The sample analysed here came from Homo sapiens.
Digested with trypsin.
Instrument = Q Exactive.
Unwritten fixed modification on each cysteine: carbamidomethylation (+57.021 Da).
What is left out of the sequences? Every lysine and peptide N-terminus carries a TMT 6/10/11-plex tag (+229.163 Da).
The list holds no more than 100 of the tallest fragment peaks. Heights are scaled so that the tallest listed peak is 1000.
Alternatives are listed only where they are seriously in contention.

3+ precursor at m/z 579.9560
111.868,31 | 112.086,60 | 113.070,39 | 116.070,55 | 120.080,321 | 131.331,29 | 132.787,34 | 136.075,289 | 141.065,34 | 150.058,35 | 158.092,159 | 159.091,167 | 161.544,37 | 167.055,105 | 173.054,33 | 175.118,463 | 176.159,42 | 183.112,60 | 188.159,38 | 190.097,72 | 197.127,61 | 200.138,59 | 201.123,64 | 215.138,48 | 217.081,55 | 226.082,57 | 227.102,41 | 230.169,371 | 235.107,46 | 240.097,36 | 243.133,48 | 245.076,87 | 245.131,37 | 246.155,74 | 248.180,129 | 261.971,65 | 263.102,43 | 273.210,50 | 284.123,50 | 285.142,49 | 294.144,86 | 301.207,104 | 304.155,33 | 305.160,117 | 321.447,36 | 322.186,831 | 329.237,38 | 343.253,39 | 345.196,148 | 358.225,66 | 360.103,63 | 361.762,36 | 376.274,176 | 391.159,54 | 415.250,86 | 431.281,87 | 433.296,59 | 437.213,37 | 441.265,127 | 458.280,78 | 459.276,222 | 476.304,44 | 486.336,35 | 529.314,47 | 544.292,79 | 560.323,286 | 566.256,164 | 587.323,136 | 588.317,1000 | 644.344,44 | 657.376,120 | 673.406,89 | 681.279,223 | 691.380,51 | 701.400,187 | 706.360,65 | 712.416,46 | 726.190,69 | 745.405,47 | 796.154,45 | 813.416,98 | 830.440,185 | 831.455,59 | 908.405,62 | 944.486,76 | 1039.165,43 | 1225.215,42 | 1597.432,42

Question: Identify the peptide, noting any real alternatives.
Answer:
1. AGTQ[+0.9840]IENIDEDFR (confidence 0.99)

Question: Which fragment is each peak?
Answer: 588.317 = b4; 322.186 = y2; 175.118 = y1; 230.169 = intact tag; 120.080 = imm F; 560.323 = a4; 681.279 = y5; 459.276 = b3; 701.400 = b5; 830.440 = b6; 566.256 = y4; 158.092 = y1-NH3; 441.265 = b3-H2O; 305.160 = y2-NH3; 301.207 = b1; 813.416 = b6-NH3; 673.406 = a5; 431.281 = a3; 245.076 = int DE; 944.486 = b7; 358.225 = b2; 360.103 = int DED; 908.405 = y7; 112.086 = imm R-NH3; 217.081 = int DE-CO; 273.210 = a1; 215.138 = int Q[+0.9840]I-CO; 243.133 = int Q[+0.9840]I; 235.107 = int DF-CO; 263.102 = int DF; 437.213 = y3